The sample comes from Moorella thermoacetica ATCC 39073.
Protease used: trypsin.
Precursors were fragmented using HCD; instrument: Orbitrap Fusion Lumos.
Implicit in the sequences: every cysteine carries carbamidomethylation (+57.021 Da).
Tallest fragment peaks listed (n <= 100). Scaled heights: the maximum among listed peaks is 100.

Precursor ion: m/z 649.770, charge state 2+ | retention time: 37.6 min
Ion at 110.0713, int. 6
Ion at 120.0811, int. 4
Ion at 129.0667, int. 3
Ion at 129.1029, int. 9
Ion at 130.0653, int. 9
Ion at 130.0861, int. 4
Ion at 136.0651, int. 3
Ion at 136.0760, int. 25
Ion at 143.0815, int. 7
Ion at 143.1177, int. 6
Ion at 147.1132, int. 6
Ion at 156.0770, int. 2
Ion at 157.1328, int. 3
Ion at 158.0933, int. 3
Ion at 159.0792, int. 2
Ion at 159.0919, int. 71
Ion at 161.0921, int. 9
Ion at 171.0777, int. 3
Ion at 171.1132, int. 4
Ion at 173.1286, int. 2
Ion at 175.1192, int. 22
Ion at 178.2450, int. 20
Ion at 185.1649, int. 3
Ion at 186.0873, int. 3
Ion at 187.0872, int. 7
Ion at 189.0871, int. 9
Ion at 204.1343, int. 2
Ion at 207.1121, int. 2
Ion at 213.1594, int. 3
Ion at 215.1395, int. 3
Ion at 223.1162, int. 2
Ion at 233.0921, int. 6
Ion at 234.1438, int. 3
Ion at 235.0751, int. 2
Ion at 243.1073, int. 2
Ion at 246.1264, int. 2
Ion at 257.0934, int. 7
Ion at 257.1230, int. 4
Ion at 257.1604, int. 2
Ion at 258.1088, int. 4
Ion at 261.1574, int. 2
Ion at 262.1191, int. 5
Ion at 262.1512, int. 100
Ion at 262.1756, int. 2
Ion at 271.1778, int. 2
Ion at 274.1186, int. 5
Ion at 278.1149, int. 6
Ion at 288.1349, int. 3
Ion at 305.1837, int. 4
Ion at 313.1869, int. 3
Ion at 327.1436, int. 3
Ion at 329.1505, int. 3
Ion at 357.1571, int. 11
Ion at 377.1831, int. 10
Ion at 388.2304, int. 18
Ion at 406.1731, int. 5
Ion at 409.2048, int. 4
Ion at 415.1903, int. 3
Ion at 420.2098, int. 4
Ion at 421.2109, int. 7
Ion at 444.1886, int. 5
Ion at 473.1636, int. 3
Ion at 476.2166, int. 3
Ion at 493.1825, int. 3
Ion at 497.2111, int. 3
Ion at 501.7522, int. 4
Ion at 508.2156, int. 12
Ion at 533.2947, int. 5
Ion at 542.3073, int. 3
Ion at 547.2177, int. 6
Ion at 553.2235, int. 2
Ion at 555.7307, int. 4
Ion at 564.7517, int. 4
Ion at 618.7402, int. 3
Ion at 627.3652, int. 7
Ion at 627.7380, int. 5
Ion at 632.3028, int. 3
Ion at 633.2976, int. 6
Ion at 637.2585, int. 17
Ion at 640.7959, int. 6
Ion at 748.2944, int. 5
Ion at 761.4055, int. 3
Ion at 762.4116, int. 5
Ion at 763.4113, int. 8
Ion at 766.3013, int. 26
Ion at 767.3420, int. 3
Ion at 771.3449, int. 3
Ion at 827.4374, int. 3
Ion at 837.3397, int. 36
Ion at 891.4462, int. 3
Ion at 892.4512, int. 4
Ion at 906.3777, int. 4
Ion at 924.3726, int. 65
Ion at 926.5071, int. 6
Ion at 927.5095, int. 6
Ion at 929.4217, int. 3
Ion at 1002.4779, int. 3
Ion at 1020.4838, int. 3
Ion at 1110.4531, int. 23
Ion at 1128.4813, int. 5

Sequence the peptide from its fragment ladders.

The precursor m/z of 649.770 at charge 2+ translates to a neutral mass of 1297.525 Da.

y series, C-terminal end first, starting from the mass of water plus a proton (19.018):
y1 175.1192: +156.1014 = R
y2 262.1512: +87.0320 = S
y4 508.2156: +246.0644 = possibly D + M
y5 637.2585: +129.0429 = E
y6 766.3013: +129.0428 = E
y7 837.3397: +71.0384 = A
y8 924.3726: +87.0329 = S
y9 1110.4531: +186.0805 = W
Spacing between the final y ion and MH+: 188.08 = possibly G + M, or S + T

Reading, N- to C-terminus: <gap 188.08>WSAEE<gap 246.0644>SR (unresolved stretches are given as masses).

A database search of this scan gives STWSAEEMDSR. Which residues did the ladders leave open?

ST weighs 188.080, for the gap of 188.08.
MD weighs 246.067, for the gap of 246.0644.
Total: 1297.524 Da calculated, 1297.525 Da from the precursor.

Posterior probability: 99%
Assigned peaks:
- 158.0933: y1-NH3
- 159.0919: imm W
- 161.0921: a2
- 171.0777: b2-H2O
- 175.1192: y1
- 189.0871: b2
- 262.1512: y2
- 274.1186: internal WS
- 288.1349: internal TW
- 357.1571: b3-H2O
- 444.1886: b4-H2O
- 508.2156: y4
- 547.2177: y9-NH3^2+
- 555.7307: y9^2+
- 637.2585: y5
- 748.2944: y6-H2O
- 766.3013: y6
- 837.3397: y7
- 924.3726: y8
- 1110.4531: y9